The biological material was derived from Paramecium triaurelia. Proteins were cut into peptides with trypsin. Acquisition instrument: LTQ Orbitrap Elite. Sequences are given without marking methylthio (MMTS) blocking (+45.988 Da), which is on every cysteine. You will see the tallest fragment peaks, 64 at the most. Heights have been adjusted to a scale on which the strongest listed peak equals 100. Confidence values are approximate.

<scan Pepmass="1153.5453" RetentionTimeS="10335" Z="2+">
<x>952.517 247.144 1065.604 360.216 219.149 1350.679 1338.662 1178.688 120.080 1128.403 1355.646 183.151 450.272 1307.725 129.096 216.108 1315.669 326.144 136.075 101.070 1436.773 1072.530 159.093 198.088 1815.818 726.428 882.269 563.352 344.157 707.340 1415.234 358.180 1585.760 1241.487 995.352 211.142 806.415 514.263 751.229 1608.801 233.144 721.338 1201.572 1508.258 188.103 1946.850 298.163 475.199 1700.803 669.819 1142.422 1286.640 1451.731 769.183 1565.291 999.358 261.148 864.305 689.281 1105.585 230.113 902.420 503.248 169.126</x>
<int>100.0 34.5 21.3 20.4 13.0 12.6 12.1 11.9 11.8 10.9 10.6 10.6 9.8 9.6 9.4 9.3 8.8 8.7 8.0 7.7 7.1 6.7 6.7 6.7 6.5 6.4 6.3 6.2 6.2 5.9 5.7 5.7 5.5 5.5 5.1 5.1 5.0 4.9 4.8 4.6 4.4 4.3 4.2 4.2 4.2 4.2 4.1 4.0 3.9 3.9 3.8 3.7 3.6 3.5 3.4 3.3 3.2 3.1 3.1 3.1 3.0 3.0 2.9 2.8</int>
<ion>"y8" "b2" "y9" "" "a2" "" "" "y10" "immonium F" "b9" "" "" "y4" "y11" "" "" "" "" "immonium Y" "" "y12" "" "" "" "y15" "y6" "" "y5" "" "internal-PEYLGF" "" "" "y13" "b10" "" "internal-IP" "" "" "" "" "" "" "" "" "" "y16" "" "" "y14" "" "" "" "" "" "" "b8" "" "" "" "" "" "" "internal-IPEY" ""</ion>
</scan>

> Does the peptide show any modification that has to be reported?
No.

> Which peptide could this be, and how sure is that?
{"VFIMDDCEELIPEYLGFVK": "secure"}

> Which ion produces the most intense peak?
The annotation at m/z 952.517 is y8, which stands for the last 8 residues (PEYLGFVK), charge 1+.

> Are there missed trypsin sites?
No site was missed.